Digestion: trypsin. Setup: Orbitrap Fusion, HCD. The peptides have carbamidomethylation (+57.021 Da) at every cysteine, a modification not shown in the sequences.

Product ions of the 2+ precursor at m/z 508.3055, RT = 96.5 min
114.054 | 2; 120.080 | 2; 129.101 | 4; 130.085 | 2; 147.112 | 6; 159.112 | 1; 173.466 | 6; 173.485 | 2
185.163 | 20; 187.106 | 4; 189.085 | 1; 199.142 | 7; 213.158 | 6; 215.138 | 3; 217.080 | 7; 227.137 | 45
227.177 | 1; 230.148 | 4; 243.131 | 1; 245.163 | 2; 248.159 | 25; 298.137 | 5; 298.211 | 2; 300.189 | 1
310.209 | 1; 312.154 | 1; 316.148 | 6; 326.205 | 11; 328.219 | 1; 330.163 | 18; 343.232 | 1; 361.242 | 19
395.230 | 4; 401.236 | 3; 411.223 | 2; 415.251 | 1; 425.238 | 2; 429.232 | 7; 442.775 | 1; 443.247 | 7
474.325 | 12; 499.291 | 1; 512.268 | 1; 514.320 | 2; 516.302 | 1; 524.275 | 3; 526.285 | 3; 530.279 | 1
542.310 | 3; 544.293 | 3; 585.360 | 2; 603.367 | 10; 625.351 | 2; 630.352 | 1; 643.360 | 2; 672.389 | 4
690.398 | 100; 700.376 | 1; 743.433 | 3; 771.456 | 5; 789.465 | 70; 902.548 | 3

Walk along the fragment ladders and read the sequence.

A precursor at m/z 508.3055 with charge 2+ means a neutral mass of 1014.596 Da.

y-ion ladder, read starting at the C-terminus, from H2O plus a proton (19.018):
y1 147.112: +128.094 = K
y2 248.159: +101.047 = T
y3 361.242: +113.083 = L/I
y4 474.325: +113.083 = L/I
y5 603.367: +129.042 = E
y6 690.398: +87.031 = S
y7 789.465: +99.067 = V
y8 902.548: +113.083 = L/I
Whole peptide (MH+) minus the last y ion: 113.06 = A with the terminal +42.01

b ladder, starting at 1.007 for a proton, read from the N-terminus:
b1 114.054: +113.047 = A with the terminal +42.01
b2 227.137: +113.083 = L/I
b3 326.205: +99.068 = V

[+42.0106]-AIVSEILTK, calculated mass 1014.596 Da, is the peptide that was matched. The masses do not tell L from I, so that choice is not read from the ladders.

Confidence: firm
Peak assignments:
b1 114.054
y1-18 129.101
y1-17 130.085
y1 147.112
internal-VS-28 159.112
internal-IV-28 185.163
internal-VS 187.106
internal-SE-28 189.085
a2 199.142
internal-IV 213.158
internal-LT 215.138
internal-SE 217.080
b2 227.137
y2-18 230.148
internal-EI 243.131
y2 248.159
internal-VSE-18 298.137
a3 298.211
internal-IVS 300.189
internal-ILT-18 310.209
internal-SEI-18 312.154
internal-VSE 316.148
b3 326.205
internal-ILT 328.219
internal-SEI 330.163
y3-18 343.232
y3 361.242
b4-18 395.230
internal-IVSE 429.232
y8-18(2+) 442.775
internal-SEIL 443.247
y4 474.325
y5-18 585.360
y5 603.367
y6-18 672.389
y6 690.398
y7-18 771.456
y7 789.465
y8 902.548